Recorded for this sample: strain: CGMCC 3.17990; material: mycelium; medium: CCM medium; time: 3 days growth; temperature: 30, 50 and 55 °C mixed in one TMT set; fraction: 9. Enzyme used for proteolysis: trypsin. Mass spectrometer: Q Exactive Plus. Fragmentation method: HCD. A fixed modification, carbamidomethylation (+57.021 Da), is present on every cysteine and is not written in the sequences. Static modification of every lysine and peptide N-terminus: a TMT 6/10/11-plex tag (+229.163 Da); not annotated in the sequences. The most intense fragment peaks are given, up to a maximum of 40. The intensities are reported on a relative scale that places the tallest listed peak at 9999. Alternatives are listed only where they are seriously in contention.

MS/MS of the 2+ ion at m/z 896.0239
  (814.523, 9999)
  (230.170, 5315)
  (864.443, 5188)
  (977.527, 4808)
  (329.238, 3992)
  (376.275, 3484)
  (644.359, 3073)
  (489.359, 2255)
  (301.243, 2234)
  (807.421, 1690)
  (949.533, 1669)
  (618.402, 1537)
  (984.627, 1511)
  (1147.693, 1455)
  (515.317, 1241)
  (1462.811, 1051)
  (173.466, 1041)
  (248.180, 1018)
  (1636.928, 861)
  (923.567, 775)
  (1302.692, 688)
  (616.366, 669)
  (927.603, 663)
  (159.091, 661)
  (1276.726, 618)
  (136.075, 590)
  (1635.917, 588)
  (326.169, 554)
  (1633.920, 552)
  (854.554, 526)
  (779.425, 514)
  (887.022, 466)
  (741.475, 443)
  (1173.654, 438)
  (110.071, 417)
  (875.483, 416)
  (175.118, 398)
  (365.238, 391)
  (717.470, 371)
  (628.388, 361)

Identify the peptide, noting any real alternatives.
VWEYGIPVEIK
How sure: 99%

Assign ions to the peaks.
136.075 imm Y | 159.091 imm W | 230.170 intact tag | 301.243 a1 | 326.169 internal PVE | 329.238 b1 | 376.275 y1 | 489.359 y2 | 515.317 b2 | 616.366 a3 | 618.402 y3 | 644.359 b3 | 717.470 y4 | 779.425 a4 | 807.421 b4 | 814.523 y5 | 864.443 b5 | 887.022 precursor-H2O++ | 927.603 y6 | 949.533 a6 | 977.527 b6 | 984.627 y7 | 1147.693 y8 | 1173.654 b8 | 1276.726 y9 | 1302.692 b9 | 1462.811 y10